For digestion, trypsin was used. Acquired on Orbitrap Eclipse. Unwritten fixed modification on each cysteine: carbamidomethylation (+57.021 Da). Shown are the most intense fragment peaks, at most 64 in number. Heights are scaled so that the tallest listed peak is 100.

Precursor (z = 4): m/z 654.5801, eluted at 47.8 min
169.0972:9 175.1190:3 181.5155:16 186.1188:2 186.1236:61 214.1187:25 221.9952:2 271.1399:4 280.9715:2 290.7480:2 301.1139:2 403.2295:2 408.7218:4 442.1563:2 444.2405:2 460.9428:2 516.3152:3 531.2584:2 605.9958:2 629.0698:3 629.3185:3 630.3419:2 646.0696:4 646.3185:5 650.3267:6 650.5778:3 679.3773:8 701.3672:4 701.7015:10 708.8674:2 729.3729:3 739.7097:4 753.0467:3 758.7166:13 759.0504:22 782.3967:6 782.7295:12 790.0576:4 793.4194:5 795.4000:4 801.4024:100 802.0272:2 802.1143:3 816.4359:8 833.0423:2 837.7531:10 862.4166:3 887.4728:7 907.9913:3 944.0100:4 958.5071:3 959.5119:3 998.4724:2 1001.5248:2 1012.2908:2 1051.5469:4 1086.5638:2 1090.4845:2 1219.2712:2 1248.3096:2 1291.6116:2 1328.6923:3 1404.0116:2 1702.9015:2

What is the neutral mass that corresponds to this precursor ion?
Mass (neutral) 2614.291 Da, computed as (m/z − 1.00728) × 4.

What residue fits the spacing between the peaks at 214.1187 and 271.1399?
A residue mass of 57.0215, that of glycine (G), matches the observed gap of 57.0212.

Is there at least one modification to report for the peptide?
No, there is none to report.

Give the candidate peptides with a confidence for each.
NVGAGDTDATKKEIEQAAHYIVER [firm, 99%]

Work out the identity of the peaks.
y22^3+ at 801.4024, a2 at 186.1236, b2 at 214.1187, y20^3+ isotope at 759.0504, y20^3+ at 758.7166, y21^3+ isotope at 782.7295, y18^3+ isotope at 701.7015, y5 at 679.3773, y6 at 816.4359, y7 at 887.4728, precursor-NH3^4+ at 650.3267, y21^3+ at 782.3967, b19^3+ at 646.3185, y13^2+ at 793.4194, y18^3+ at 701.3672, y18^2+ at 1051.5469, y6^2+ at 408.7218, y19^3+ at 739.7097, b3 at 271.1399, precursor-NH3^4+ isotope at 650.5778, y15^2+ at 907.9913, y12^2+ at 729.3729, y1 at 175.1190, y4 at 516.3152, y8 isotope at 959.5119, y11 at 1328.6923, y8 at 958.5071, y9 at 1086.5638, y3 at 403.2295, int(GAGD) at 301.1139, y7^2+ at 444.2405